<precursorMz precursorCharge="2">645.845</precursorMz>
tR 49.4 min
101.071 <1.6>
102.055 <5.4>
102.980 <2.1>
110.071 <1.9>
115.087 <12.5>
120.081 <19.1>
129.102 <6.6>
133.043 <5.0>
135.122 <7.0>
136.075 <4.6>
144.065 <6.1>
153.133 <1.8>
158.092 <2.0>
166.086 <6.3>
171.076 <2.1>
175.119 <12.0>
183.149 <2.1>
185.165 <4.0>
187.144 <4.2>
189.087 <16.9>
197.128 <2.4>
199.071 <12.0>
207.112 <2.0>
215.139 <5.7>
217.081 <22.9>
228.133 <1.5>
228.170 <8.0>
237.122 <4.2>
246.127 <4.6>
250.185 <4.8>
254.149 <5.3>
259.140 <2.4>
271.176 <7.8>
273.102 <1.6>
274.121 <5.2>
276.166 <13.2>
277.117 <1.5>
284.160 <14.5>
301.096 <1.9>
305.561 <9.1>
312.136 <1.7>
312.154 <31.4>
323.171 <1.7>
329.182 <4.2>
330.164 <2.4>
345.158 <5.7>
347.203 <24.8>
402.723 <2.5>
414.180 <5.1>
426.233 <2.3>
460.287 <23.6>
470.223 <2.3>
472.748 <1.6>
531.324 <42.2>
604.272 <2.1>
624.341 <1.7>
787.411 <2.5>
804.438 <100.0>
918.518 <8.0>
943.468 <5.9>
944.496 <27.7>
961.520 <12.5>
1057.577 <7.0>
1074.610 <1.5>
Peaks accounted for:
m/z 133.043: C(cam) immonium
m/z 158.092: y1-NH3
m/z 175.119: y1
m/z 187.144: int TL-CO
m/z 189.087: a2
m/z 197.128: int TL-H2O
m/z 199.071: b2-H2O
m/z 215.139: int TL
m/z 217.081: b2
m/z 246.127: int C(+57.02)L-CO
m/z 259.140: y2-NH3
m/z 271.176: int LR(+0.98)
m/z 274.121: int C(+57.02)L
m/z 276.166: y2
m/z 312.154: b3-H2O
m/z 330.164: b3
m/z 345.158: int C(+57.02)LA
m/z 347.203: y3
m/z 402.723: y7++
m/z 460.287: y4
m/z 470.223: b4-NH3
m/z 472.748: b8++
m/z 531.324: y5
m/z 787.411: y7-NH3
m/z 804.438: y7
m/z 961.520: y8
m/z 1057.577: y9-NH3
m/z 1074.610: y9
Candidate: DTLR(+0.98)C(+57.02)LALATR
Estimated probability: 90%
Modifications: citrullination on R4 and carbamidomethylation on C5
Chemical formula: C53H95N17O18S
Calculated monoisotopic mass: 1289.6762 Da
Bonds covered: 8 of 10
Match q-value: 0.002
Precursor neutral mass: 1289.675 Da
Residues whose order the peaks leave open: D1-T2, C5-L6

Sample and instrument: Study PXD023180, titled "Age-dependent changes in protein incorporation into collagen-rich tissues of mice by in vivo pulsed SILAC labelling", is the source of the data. The sample analysed here came from Mus musculus. The sample was digested using trypsin. Dissociation method: HCD.